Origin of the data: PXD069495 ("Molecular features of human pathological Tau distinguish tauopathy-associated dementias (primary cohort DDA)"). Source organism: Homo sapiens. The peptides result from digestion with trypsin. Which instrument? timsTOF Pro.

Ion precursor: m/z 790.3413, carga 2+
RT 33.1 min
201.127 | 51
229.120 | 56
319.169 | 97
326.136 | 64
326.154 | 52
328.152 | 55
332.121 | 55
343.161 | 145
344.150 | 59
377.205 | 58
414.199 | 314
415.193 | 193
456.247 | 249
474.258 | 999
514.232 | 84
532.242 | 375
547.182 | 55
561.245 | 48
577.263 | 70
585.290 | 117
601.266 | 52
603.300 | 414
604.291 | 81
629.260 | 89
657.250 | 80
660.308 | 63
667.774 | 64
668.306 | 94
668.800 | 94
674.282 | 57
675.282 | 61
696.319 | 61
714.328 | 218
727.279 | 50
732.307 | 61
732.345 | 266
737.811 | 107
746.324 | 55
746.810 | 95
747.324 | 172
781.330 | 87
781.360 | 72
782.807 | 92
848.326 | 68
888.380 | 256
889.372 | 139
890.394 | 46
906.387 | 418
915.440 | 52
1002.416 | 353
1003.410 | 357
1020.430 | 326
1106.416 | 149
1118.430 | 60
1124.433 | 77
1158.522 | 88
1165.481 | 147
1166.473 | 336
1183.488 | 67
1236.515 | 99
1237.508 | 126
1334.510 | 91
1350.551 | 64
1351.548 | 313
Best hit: DINAYN(-nh3)C(pam)EEPTEK (75%); or another sequence or form (25%)
Neutral mass: 1578.668 Da
Fragment annotation: 474.26 = y4; 906.39 = y7; 603.30 = y5; 1003.41 = y8; 1166.47 = y9; 414.20 = b4; 1351.55 = y11; 732.35 = y6; 888.38 = y7-H2O; 456.25 = y4-H2O; 714.33 = y6-H2O; 1106.42 = b9; 343.16 = b3; 889.37 = y7-NH3; 1237.51 = y10; 585.29 = y5-H2O; 1334.51 = y11-NH3; 781.33 = parent-H2O^2; 657.25 = b6-NH3; 577.26 = b5; 848.33 = b7; 326.14 = b3-NH3; 667.77 = y11-NH3^2; 377.21 = y3; 674.28 = b6; 229.12 = b2; 328.15 = int(EPT); 201.13 = a2